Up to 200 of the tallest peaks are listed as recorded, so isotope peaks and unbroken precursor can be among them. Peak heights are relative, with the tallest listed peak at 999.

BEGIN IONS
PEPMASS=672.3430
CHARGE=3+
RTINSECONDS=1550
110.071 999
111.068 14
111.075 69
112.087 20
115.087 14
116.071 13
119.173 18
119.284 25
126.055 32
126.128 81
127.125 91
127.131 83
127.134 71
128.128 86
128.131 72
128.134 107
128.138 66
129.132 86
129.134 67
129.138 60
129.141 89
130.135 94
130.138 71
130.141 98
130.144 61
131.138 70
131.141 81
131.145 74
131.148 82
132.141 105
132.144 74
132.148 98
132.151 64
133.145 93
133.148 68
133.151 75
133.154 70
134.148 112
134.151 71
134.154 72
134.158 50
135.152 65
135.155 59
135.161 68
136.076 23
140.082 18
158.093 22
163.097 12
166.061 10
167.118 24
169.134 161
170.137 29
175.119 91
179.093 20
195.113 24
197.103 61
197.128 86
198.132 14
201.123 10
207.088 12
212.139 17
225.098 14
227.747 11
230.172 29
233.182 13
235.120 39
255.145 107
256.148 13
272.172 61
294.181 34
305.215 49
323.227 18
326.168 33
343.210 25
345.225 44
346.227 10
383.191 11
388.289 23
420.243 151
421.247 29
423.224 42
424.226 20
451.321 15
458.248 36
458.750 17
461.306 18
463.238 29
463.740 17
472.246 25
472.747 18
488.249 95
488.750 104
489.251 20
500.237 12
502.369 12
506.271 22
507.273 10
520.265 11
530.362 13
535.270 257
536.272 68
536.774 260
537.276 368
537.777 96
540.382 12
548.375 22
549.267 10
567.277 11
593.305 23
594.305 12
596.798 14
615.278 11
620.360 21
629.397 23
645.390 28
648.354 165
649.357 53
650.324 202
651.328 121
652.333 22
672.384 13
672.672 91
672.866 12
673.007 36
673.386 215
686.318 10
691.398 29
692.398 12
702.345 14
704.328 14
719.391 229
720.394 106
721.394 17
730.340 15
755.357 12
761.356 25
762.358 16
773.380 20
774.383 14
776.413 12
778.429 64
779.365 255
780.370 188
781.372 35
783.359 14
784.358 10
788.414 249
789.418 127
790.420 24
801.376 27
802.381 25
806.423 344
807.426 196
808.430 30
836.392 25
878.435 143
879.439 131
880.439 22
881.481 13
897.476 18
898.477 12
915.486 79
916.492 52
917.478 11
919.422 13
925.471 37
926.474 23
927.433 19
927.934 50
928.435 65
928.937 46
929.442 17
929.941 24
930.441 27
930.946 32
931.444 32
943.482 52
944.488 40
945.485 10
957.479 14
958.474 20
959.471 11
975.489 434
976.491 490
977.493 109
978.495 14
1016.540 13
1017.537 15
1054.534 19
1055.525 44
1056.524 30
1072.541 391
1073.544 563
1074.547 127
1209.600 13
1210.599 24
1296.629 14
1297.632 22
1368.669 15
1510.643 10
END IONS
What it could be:
1. [TMTpro]-N[Deamidated]DIASHPPVEGSYAPR [firm, 99%]
Modified residues: a TMTpro tag on the N-terminus and deamidation on N1; Elemental formula: C82[13C]7H136N22[15N]2O29; Monoisotopic mass: 2014.0081 Da; Matched intensity: 79%; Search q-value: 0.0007; Protein match: Staphylococcal nuclease domain-containing protein 1 (SND1, Q7KZF4); Location: 716-731
Marked peaks: 175.119 y1 +R, 272.172 y2 +P, 343.210 y3 +A, 506.271 y4 +Y, 593.305 y5 +S, 650.324 y6 +G, 779.365 y7 +E, 878.435 y8 +V, 975.489 y9 +P, 488.249 y9^2, 1072.541 y10 +P, 536.774 y10^2, 1209.600 y11 +H, 1296.629 y12 +S, 420.243 b1 +[TMTpro]-N[Deamidated], 535.270 b2 +D, 648.354 b3 +I, 719.391 b4 +A, 806.423 b5 +S, 943.482 b6 +H, 472.246 b6^2, 158.093 y1-NH3, 255.145 y2-NH3, 761.356 y7-H2O, 957.479 y9-H2O, 958.474 y9-NH3, 1054.534 y10-H2O, 1055.525 y10-NH3, 596.798 y11-NH3^2, 788.414 b5-H2O, 925.471 b6-H2O, 463.238 b6-H2O^2, 620.360 a3, 691.398 a4, 778.429 a5, 915.486 a6, 167.118 internal PP-CO, 169.134 internal PV-CO, 195.113 internal PP, 197.103 internal SH-CO, 197.128 internal PV, 207.088 internal SH-H2O, 225.098 internal SH, 235.120 internal HP, 294.181 internal PPV, 383.191 internal PVEG, 423.224 internal PPVE, 567.277 internal PPVEGS, 110.071 immonium H, 112.087 immonium R-NH3, 136.076 immonium Y, 305.215 tag ion, 126.128 tag reporter, 127.125 tag reporter, 127.131 tag reporter, 127.134 tag reporter, 128.128 tag reporter, 128.131 tag reporter, 128.134 tag reporter, 128.138 tag reporter, 129.132 tag reporter, 129.134 tag reporter, 129.138 tag reporter, 129.141 tag reporter, 130.135 tag reporter, 130.138 tag reporter, 130.141 tag reporter, 130.144 tag reporter, 131.138 tag reporter, 131.141 tag reporter, 131.145 tag reporter, 131.148 tag reporter, 132.141 tag reporter, 132.144 tag reporter, 132.148 tag reporter, 132.151 tag reporter, 133.145 tag reporter, 133.148 tag reporter, 133.151 tag reporter, 133.154 tag reporter, 134.148 tag reporter, 134.151 tag reporter, 134.154 tag reporter, 134.158 tag reporter, 135.152 tag reporter, 135.155 tag reporter, 135.161 tag reporter, 111.075 immonium H iso1, 170.137 internal PV-CO iso1, 198.132 internal PV iso1, 256.148 y2-NH3 iso1, 421.247 b1 iso1, 424.226 internal PPVE iso1, 463.740 b6-H2O^2 iso1, 472.747 b6^2 iso1, 488.750 y9^2 iso1, 489.251 y9^2 iso2, 507.273 y4 iso1, 536.272 b2 iso1, 594.305 y5 iso1, 649.357 b3 iso1, 651.328 y6 iso1, 652.333 y6 iso2, 692.398 a4 iso1, 720.394 b4 iso1, 721.394 b4 iso2, 762.358 y7-H2O iso1, 780.370 y7 iso1, 781.372 y7 iso2, 789.418 b5-H2O iso1, 790.420 b5-H2O iso2, 807.426 b5 iso1, 808.430 b5 iso2, 879.439 y8 iso1, 880.439 y8 iso2, 916.492 a6 iso1, 926.474 b6-H2O iso1, 944.488 b6 iso1, 945.485 b6 iso2, 959.471 y9-NH3 iso1, 976.491 y9 iso1, 977.493 y9 iso2, 978.495 y9 iso3, 1056.524 y10-NH3 iso1

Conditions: Sampled organism(s): Homo sapiens. Sample conditions: material: cells. Enzyme used for proteolysis: trypsin. Fragmentation used: HCD.